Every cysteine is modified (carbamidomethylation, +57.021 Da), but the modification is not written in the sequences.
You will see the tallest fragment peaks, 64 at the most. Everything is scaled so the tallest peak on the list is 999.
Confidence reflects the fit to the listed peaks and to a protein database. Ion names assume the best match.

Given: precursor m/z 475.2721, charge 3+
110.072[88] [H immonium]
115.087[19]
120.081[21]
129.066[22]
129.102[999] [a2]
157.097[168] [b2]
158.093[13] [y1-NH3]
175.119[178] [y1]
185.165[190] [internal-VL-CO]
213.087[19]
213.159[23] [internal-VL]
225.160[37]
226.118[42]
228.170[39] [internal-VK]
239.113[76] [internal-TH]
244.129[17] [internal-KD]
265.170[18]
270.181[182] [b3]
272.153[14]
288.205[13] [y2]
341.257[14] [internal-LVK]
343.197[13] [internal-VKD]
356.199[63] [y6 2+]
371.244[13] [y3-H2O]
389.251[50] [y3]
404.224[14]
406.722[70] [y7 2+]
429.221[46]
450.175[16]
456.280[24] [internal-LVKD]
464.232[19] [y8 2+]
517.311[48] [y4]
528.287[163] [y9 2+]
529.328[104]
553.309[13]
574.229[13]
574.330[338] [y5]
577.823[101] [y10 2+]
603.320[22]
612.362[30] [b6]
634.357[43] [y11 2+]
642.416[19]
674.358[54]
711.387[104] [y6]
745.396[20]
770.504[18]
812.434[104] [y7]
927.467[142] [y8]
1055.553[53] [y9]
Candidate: GVLVKDTHGQTIR 99%
Calculated mass: 1422.7943 Da; Error: +0.1 ppm; Backbone bonds with an ion: 11 of 12; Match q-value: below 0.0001; Neutral mass: 1422.794 Da; Residues whose order the peaks leave open: G1-V2

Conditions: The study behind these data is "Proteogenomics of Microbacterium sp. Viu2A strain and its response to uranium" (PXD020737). Sample origin: Microbacterium sp. Shotgun proteomics of the bacterium Microbacterium sp. Viu2A exposed to 10 µM uranyl nitrate versus an unexposed control. Cells were sampled 30 min, 4 h and 24 h after exposure, and proteins were identified against a database derived from the strain's complete genome. The sample: strain: Viu2A. Proteins were proteolysed with trypsin. Mass spectrometer used: Q Exactive HF.